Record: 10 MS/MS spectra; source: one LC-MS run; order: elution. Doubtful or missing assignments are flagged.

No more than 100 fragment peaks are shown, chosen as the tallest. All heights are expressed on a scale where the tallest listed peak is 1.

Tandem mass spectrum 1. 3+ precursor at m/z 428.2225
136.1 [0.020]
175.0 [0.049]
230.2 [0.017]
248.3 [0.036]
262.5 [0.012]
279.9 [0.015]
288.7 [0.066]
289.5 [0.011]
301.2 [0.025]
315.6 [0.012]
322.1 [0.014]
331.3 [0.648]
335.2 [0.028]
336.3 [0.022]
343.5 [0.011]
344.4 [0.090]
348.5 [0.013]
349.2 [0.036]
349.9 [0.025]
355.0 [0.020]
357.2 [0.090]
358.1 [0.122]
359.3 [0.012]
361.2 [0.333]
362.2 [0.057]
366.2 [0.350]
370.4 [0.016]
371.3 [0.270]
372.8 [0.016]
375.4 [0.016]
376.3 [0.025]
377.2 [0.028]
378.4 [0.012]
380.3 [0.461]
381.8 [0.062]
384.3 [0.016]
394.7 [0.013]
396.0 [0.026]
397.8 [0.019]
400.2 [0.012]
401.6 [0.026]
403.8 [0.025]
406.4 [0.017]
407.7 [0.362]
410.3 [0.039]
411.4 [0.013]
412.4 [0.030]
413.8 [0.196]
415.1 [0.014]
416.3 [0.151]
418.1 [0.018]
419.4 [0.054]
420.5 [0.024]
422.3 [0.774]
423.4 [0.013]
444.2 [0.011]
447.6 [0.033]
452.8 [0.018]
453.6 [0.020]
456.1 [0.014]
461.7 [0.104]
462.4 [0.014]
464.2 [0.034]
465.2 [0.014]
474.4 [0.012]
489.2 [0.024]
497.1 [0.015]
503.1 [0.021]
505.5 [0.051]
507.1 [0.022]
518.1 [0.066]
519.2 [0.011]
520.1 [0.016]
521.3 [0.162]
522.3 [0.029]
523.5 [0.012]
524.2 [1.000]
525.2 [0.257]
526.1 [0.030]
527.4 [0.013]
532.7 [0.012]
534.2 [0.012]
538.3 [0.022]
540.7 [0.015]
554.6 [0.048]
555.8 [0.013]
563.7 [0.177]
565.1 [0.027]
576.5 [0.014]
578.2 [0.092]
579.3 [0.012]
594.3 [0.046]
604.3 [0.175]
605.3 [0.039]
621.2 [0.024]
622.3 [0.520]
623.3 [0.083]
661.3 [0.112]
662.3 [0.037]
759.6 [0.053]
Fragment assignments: 136.1 [immonium Y], 175.0 [y1], 331.3 [y4²⁺], 349.2 [a1], 361.2 [y2], 362.2 [y2 isotope], 371.3 [b5-H2O²⁺], 377.2 [b1], 380.3 [b5²⁺], 381.8 [y5²⁺], 410.3 [y6²⁺], 422.3 [precursor-H2O³⁺], 461.7 [b6²⁺], 464.2 [b2], 465.2 [b2 isotope], 521.3 [b3], 522.3 [b3 isotope], 524.2 [y3], 525.2 [y3 isotope], 604.3 [b4-H2O], 605.3 [b4-H2O isotope], 622.3 [b4], 623.3 [b4 isotope], 661.3 [y4], 662.3 [y4 isotope]
ID: [+229.1629]-FSGTHYWR - 0.99
Formula: C58[13C]4H84N15[15N]O14
Precursor mass error: -0.1 ppm
Protein: Hemopexin (HPX, P02790)
Organism: Homo sapiens

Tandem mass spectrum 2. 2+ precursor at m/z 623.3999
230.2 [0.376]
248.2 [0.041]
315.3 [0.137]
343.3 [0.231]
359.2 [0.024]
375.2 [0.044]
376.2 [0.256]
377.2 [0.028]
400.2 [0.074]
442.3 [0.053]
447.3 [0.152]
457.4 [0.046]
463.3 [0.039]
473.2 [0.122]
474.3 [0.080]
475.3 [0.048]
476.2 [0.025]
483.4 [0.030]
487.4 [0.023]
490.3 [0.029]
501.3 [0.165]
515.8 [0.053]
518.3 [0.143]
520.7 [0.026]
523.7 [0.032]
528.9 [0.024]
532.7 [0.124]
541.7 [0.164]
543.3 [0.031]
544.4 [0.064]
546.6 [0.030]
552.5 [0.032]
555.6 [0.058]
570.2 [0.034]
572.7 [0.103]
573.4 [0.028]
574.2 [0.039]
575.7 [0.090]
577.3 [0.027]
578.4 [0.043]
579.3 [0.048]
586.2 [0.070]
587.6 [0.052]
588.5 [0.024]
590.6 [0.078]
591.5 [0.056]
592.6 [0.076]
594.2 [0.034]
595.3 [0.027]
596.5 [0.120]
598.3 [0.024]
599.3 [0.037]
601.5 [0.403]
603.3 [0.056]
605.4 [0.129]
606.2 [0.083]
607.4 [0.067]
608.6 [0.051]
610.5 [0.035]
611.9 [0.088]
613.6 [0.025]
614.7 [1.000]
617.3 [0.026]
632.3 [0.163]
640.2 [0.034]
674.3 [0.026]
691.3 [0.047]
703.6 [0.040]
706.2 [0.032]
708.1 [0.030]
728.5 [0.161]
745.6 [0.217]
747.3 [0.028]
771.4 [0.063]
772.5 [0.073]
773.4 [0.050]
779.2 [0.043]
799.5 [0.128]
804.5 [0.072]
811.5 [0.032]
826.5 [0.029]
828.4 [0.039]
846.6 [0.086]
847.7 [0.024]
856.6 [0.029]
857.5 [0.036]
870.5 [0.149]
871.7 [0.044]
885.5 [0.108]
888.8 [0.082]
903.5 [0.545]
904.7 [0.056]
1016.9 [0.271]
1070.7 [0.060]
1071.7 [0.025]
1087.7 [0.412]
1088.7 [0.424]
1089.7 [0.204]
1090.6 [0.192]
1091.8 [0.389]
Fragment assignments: 315.3 [a1], 343.3 [b1], 376.2 [y1], 377.2 [y1 isotope], 400.2 [b2], 447.3 [y2], 473.2 [a3], 483.4 [b3-H2O], 501.3 [b3], 518.3 [y3], 596.5 [b4-H2O], 614.7 [precursor-H2O²⁺], 632.3 [y4], 728.5 [b5], 745.6 [y5], 799.5 [b6], 846.6 [y6], 847.7 [y6 isotope], 870.5 [b7], 885.5 [y7-H2O], 903.5 [y7], 904.7 [y7 isotope]
ID: [+229.1629]-IGTLNAAK[+229.1629] - 0.99
Formula: C50[13C]8H102N12[15N]2O15
Precursor mass error: -0.5 ppm
Protein: Triosephosphate isomerase (TPI1, P60174)
Organism: Homo sapiens

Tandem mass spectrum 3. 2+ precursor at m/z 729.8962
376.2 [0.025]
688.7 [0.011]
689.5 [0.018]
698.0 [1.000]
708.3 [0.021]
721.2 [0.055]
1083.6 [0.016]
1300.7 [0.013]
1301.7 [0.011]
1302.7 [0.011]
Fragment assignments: 376.2 [y1], 721.2 [precursor-H2O²⁺], 1083.6 [b8]
ID: [+229.1629]-SMGNAM[+15.9949]FVK[+229.1629] - 0.25; [+229.1629]-SM[+15.9949]GNAMFVK[+229.1629] - 0.25; something unlisted - 0.50
These differ only in where the modification sits.

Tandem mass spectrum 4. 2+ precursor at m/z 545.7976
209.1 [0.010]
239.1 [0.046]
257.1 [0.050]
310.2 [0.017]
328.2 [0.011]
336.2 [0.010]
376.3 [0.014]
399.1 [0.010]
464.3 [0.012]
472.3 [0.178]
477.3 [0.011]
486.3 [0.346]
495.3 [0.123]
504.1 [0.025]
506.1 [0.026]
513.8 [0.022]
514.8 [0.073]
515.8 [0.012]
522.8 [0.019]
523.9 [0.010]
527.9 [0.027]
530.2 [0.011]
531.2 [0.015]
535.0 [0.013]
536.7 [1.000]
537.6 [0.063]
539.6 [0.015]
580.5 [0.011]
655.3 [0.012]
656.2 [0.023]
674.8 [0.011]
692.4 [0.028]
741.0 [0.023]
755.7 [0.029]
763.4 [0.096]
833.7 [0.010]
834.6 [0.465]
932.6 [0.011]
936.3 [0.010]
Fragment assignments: 239.1 [y2-H2O], 257.1 [y2], 328.2 [y3], 486.3 [b6²⁺], 536.7 [precursor-H2O²⁺], 692.4 [b3], 763.4 [b4], 834.6 [b5]
ID: [+229.1629]-YLWAAHT - 0.98
Formula: C50[13C]4H76N11[15N]O12
Precursor mass error: -0.3 ppm
Protein: Protein LEG1 homolog (LEG1, Q6P5S2)
Organism: Homo sapiens

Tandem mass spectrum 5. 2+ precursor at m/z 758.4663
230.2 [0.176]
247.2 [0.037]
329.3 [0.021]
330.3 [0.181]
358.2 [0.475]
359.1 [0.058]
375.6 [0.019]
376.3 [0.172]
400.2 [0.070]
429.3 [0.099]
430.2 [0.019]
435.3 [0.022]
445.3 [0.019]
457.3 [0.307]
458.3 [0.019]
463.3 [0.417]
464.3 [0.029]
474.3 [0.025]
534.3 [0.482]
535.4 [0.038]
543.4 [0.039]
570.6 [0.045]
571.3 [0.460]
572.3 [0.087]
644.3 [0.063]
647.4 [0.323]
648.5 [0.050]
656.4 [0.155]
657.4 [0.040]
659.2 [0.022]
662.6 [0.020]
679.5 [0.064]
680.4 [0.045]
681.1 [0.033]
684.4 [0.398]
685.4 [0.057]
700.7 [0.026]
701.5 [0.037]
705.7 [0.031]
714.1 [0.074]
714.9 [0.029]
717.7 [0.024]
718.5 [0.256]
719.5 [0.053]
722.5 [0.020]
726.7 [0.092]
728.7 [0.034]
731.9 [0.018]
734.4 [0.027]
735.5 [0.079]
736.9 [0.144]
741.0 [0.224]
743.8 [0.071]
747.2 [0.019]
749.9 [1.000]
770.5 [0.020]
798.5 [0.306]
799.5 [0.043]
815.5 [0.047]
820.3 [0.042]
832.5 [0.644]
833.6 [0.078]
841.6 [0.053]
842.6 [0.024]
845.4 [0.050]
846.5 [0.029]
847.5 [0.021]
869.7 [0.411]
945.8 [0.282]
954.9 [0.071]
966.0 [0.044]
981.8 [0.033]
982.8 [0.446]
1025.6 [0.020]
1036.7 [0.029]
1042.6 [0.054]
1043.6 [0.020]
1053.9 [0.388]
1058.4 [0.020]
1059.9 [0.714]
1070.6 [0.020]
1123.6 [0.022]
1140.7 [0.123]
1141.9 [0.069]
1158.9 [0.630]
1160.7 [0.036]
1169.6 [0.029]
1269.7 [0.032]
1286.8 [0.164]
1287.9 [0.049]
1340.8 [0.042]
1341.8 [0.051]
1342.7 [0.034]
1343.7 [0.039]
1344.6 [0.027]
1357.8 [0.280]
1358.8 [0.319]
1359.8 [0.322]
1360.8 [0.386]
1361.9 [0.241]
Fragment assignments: 330.3 [a1], 358.2 [b1], 359.1 [b1 isotope], 376.3 [y1], 429.3 [a2], 445.3 [y2-H2O], 457.3 [b2], 458.3 [b2 isotope], 463.3 [y2], 464.3 [y2 isotope], 534.3 [y3], 535.4 [y3 isotope], 543.4 [a3], 571.3 [b3], 572.3 [b3 isotope], 647.4 [y4], 648.5 [y4 isotope], 656.4 [a4], 684.4 [b4], 685.4 [b4 isotope], 701.5 [y5-NH3], 718.5 [y5], 719.5 [y5 isotope], 749.9 [precursor-H2O²⁺], 798.5 [b5], 799.5 [b5 isotope], 815.5 [y6-NH3], 832.5 [y6], 833.6 [y6 isotope], 841.6 [a6], 945.8 [y7], 1036.7 [b8-NH3], 1042.6 [y8-NH3], 1043.6 [y8-NH3 isotope], 1123.6 [b9-NH3], 1140.7 [b9], 1158.9 [y9]
ID: [+229.1629]-QVNINALASK[+229.1629] - 0.99
Formula: C61[13C]8H120N16[15N]2O19
Precursor mass error: -0.4 ppm
Protein: Complement factor B (CFB, P00751)
Organism: Homo sapiens

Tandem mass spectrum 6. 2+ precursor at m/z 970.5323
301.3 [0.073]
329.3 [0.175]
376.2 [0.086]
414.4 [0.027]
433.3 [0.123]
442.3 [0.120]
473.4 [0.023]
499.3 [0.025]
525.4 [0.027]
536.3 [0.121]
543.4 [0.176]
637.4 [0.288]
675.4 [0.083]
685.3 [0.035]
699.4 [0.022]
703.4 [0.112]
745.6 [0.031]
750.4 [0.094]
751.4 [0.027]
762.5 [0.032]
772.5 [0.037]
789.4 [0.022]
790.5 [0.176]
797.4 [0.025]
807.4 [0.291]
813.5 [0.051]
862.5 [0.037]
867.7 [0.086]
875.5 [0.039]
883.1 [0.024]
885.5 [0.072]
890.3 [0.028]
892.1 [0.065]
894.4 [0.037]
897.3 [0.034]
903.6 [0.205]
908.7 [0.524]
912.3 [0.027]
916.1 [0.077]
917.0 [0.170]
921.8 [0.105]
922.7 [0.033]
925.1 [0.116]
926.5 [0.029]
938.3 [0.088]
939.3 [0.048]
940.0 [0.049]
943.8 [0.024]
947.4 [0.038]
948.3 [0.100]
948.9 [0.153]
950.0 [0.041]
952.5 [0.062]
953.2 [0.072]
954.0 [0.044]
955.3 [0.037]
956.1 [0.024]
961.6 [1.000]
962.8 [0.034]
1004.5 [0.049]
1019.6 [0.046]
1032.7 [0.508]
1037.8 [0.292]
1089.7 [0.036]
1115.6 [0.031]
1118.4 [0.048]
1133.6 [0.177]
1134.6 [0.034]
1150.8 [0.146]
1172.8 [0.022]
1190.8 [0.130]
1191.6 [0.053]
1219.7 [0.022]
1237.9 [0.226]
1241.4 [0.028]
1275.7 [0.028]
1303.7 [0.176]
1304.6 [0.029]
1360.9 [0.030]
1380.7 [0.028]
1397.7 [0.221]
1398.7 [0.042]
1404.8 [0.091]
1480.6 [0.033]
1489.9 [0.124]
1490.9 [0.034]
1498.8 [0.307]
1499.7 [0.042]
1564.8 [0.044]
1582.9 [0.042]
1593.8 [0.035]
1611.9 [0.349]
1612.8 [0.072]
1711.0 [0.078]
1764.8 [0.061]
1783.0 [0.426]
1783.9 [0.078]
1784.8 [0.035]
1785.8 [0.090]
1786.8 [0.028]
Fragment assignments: 301.3 [a1], 329.3 [b1], 376.2 [y1], 414.4 [a2], 442.3 [b2], 525.4 [b3-H2O], 536.3 [y2], 543.4 [b3], 637.4 [y3], 675.4 [a4], 699.4 [y10²⁺], 703.4 [b4], 750.4 [y4], 751.4 [y4 isotope], 762.5 [a5], 772.5 [b5-H2O], 789.4 [y5-H2O], 790.5 [b5], 807.4 [y5], 875.5 [a6], 885.5 [b6-H2O], 903.6 [b6], 908.7 [y6], 961.6 [precursor-H2O²⁺], 1019.6 [y7-H2O], 1032.7 [b7], 1037.8 [y7], 1115.6 [b8-H2O], 1133.6 [b8], 1134.6 [b8 isotope], 1150.8 [y8], 1172.8 [b9-H2O], 1190.8 [b9], 1191.6 [b9 isotope], 1219.7 [y9-H2O], 1237.9 [y9], 1303.7 [b10], 1304.6 [b10 isotope], 1380.7 [y10-NH3], 1397.7 [y10], 1398.7 [y10 isotope], 1404.8 [b11], 1498.8 [y11], 1499.7 [y11 isotope], 1564.8 [b12], 1593.8 [y12-H2O], 1611.9 [y12], 1612.8 [y12 isotope]
ID: [+229.1629]-VLTC[+57.0215]SLETGLTC[+57.0215]K[+229.1629] - 0.99
Formula: C77[13C]8H148N18[15N]2O26S2
Precursor mass error: -1.2 ppm
Protein: Mucin-5B (MUC5B, Q9HC84)
Organism: Homo sapiens

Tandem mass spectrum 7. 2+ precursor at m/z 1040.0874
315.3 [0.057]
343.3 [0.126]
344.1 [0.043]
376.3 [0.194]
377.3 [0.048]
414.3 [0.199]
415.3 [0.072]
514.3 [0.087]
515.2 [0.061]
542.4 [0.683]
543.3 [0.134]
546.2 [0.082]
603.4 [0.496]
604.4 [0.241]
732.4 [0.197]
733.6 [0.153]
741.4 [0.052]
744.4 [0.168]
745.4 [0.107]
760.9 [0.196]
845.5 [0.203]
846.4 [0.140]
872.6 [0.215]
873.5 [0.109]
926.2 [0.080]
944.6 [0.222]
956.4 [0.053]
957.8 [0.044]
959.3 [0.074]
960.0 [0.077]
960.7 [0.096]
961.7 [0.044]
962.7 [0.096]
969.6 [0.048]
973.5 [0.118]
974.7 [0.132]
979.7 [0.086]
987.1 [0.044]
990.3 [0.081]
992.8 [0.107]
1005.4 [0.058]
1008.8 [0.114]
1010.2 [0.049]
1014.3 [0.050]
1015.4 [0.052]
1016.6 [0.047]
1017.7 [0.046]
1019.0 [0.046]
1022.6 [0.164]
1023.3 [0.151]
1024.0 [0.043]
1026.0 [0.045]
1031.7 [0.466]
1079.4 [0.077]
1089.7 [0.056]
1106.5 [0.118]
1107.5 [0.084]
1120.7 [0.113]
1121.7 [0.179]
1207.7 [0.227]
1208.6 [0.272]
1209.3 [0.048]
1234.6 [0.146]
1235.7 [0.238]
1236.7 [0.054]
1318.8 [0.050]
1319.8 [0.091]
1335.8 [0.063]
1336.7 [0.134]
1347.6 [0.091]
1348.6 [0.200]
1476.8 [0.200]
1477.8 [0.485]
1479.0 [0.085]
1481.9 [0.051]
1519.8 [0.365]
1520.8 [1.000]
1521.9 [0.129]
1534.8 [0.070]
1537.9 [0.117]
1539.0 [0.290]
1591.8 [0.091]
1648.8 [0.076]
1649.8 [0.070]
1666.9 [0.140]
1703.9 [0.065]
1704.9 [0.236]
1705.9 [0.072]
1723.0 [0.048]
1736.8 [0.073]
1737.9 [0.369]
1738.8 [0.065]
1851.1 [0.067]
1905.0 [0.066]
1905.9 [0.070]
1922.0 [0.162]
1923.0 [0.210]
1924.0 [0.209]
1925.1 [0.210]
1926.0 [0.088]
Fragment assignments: 315.3 [a1], 343.3 [b1], 376.3 [y1], 377.3 [y1 isotope], 414.3 [b2], 415.3 [b2 isotope], 514.3 [a3], 542.4 [b3], 543.3 [b3 isotope], 546.2 [y3], 603.4 [y4], 732.4 [y5], 744.4 [b4], 745.4 [b4 isotope], 845.5 [y6], 846.4 [y6 isotope], 872.6 [b5], 873.5 [b5 isotope], 973.5 [y7], 1089.7 [b7-NH3], 1106.5 [b7], 1107.5 [b7 isotope], 1120.7 [y8], 1207.7 [y9], 1234.6 [b8], 1318.8 [y10-NH3], 1335.8 [y10], 1476.8 [b10], 1519.8 [y11-H2O], 1520.8 [y11-NH3], 1521.9 [y11-NH3 isotope], 1537.9 [y11], 1648.8 [y12-NH3], 1649.8 [y12-NH3 isotope], 1703.9 [b13], 1736.8 [y13]
ID: [+229.1629]-IAQW[+15.9949]QSFQLEGGLK[+229.1629] - 0.90
Formula: C90[13C]8H153N21[15N]2O26
Precursor mass error: +1.7 ppm
Protein: Alpha-2-macroglobulin (A2M, P01023)
Organism: Homo sapiens

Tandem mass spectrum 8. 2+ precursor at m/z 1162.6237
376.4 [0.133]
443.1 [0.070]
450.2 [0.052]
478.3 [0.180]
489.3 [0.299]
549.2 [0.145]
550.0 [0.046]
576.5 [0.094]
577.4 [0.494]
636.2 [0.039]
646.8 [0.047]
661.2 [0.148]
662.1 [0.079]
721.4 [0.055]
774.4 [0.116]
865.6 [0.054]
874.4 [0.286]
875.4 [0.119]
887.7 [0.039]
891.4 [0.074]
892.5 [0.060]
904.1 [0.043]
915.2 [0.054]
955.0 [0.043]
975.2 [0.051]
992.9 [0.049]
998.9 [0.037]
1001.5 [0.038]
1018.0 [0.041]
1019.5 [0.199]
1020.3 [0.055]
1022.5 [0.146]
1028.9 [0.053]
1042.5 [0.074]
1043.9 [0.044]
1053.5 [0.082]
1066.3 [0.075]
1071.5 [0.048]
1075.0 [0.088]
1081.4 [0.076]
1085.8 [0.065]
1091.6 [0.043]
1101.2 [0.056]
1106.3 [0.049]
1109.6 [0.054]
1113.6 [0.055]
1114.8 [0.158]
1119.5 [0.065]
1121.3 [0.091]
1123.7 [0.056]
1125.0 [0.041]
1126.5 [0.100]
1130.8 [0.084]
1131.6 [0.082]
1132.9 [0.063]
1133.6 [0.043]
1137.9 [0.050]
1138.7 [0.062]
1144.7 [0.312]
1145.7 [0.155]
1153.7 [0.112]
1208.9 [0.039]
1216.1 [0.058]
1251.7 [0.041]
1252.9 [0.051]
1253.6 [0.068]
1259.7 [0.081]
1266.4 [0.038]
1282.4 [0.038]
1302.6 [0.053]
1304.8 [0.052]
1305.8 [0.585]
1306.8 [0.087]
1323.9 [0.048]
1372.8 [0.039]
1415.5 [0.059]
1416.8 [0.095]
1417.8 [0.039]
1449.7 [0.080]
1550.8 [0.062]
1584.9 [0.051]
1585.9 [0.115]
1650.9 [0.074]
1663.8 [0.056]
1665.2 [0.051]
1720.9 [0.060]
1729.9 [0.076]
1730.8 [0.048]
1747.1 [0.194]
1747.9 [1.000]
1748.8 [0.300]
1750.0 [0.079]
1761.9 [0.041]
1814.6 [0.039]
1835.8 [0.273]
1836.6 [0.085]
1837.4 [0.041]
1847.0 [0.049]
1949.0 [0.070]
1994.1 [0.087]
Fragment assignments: 376.4 [y1], 450.2 [a2], 478.3 [b2], 489.3 [y2], 549.2 [a3], 576.5 [y8²⁺], 577.4 [b3], 661.2 [y4], 662.1 [y4 isotope], 774.4 [y5], 874.4 [y14²⁺ or b6-NH3], 891.4 [b6], 1001.5 [b7-H2O], 1019.5 [b7], 1022.5 [y7], 1133.6 [y8-H2O], 1153.7 [precursor-H2O²⁺], 1302.6 [b10], 1305.8 [y10], 1306.8 [y10 isotope], 1416.8 [y11-NH3], 1417.8 [y11-NH3 isotope], 1449.7 [b11], 1550.8 [b12], 1650.9 [y13], 1663.8 [b13], 1720.9 [b14], 1729.9 [y14-H2O], 1747.9 [y14], 1748.8 [y14 isotope], 1835.8 [b15], 1847.0 [y15], 1949.0 [b16], 1994.1 [y16]
ID: [+229.1629]-TFVPGC[+57.0215]QPGEFTLGN[+0.9840]IK[+229.1629] - 0.99
Formula: C100[13C]8H168N22[15N]2O30S
Precursor mass error: +1.7 ppm
Protein: Neutrophil gelatinase-associated lipocalin (LCN2, P80188)
Organism: Homo sapiens

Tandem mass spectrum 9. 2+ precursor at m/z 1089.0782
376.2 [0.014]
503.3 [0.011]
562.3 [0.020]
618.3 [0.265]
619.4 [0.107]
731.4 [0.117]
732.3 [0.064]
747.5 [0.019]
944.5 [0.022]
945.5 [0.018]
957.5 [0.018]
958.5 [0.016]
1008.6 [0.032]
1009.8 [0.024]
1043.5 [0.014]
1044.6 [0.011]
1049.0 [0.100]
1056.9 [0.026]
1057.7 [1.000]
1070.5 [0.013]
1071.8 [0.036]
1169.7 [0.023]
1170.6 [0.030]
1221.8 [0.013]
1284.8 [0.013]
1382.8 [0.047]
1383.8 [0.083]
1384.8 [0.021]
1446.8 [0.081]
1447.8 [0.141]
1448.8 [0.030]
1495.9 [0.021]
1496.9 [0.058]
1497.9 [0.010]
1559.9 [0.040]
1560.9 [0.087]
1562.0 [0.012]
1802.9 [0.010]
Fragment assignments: 376.2 [y1], 503.3 [b2], 562.3 [y2], 618.3 [b3], 619.4 [b3 isotope], 731.4 [b4], 732.3 [b4 isotope], 747.5 [y4], 957.5 [b6], 1008.6 [y6], 1009.8 [y6 isotope], 1070.5 [b7], 1169.7 [b8], 1446.8 [y10], 1559.9 [y11]
ID: [+229.1629]-SWDIPELVNM[+15.9949]GQWK[+229.1629] - 0.99
Formula: C94[13C]8H155N21[15N]2O27S
Precursor mass error: +1.2 ppm
Protein: Complement C3 (C3, P01024)
Organism: Homo sapiens

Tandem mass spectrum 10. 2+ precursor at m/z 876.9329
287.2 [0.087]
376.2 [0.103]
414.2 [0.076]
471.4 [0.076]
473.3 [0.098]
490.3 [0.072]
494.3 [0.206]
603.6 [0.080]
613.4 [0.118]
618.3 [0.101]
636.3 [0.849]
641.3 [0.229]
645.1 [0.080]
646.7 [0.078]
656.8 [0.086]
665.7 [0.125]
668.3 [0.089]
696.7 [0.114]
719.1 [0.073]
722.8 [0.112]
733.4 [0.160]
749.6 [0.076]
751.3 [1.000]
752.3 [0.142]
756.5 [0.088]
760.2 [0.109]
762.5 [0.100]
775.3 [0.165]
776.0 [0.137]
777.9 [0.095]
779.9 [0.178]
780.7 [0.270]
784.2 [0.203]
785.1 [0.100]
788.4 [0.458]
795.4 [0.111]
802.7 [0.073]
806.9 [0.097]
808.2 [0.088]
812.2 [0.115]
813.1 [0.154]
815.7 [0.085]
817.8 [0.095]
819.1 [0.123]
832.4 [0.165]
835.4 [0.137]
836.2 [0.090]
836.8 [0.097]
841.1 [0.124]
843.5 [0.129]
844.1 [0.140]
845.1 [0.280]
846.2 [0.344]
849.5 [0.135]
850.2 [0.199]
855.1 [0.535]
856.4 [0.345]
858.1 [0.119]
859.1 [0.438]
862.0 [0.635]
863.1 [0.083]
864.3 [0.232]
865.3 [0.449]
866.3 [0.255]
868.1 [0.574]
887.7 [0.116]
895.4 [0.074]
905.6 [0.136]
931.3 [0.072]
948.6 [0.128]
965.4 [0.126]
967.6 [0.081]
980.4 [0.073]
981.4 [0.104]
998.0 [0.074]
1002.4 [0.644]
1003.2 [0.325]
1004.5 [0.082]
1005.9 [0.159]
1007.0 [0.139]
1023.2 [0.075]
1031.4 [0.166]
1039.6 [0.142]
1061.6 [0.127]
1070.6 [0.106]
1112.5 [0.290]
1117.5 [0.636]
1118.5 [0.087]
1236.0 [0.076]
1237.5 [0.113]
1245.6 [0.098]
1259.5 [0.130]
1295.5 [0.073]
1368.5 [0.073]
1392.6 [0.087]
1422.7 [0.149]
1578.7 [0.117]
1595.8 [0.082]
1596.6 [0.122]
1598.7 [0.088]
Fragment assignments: 376.2 [y5²⁺], 490.3 [y3-H2O], 494.3 [b2], 613.4 [a3], 618.3 [y4-H2O], 636.3 [y4], 641.3 [b3], 751.3 [y5], 752.3 [y5 isotope], 788.4 [b4], 866.3 [y6], 868.1 [precursor-H2O²⁺], 965.4 [y7], 1002.4 [b6], 1003.2 [b6 isotope], 1112.5 [y8], 1117.5 [b7], 1118.5 [b7 isotope], 1245.6 [b8], 1259.5 [y9], 1392.6 [b9], 1422.7 [y10], 1578.7 [b10]
ID: [+229.1629]-TYFFVN[+0.9840]DQFWR - 0.99
Formula: C83[13C]4H114N17[15N]O21
Precursor mass error: +0.1 ppm
Protein: Neutrophil collagenase (MMP8, P22894)
Organism: Homo sapiens

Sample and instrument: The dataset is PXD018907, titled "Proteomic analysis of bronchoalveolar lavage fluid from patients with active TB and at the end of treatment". Organism(s): Homo sapiens. Conditions of this sample: material: bronchoalveolar lavage fluid supernatant; mixed groups: active TB pretreatment and end of treatment in one TMT set; extract: albumin and IgG depleted, C18 StageTip fractionated peptides; fraction: fraction 7. The protease used was trypsin. Precursors were fragmented using CID; instrument: Orbitrap Fusion Lumos. Fragments were measured at unit resolution, so match them within 0.5 m/z.